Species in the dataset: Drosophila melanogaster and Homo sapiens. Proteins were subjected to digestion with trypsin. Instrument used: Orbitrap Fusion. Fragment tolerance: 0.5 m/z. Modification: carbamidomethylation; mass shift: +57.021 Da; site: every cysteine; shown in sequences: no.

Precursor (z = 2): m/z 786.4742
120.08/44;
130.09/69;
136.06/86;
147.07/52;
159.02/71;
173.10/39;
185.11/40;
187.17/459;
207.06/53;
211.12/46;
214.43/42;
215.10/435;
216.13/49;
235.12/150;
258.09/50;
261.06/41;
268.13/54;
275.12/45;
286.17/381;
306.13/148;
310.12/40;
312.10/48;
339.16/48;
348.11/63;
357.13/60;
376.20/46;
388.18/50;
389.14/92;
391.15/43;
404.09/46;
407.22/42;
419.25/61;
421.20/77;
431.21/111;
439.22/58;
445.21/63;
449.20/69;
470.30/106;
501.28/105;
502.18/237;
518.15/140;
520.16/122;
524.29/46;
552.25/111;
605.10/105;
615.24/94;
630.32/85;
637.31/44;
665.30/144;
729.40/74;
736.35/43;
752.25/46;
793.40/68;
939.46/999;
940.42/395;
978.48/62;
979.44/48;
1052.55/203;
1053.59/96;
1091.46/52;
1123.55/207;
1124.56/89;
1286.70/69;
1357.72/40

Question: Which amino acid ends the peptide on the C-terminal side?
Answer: Lysine, symbol K.

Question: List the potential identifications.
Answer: TLAYALPLVELLQK
Match confidence: very high

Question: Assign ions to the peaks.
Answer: 130.09 [y1-NH3], 136.06 [imm Y], 147.07 [y1], 187.17 [a2], 215.10 [b2], 268.13 [b3-H2O], 275.12 [y2], 286.17 [b3], 388.18 [y3], 421.20 [a4], 431.21 [b4-H2O], 449.20 [b4], 470.30 [y8^2], 501.28 [y4], 502.18 [b5-H2O], 520.16 [b5], 615.24 [b6-H2O], 630.32 [y5], 729.40 [y6], 939.46 [y8], 940.42 [y8+i], 1052.55 [y9], 1053.59 [y9+i], 1123.55 [y10], 1124.56 [y10+i], 1286.70 [y11], 1357.72 [y12]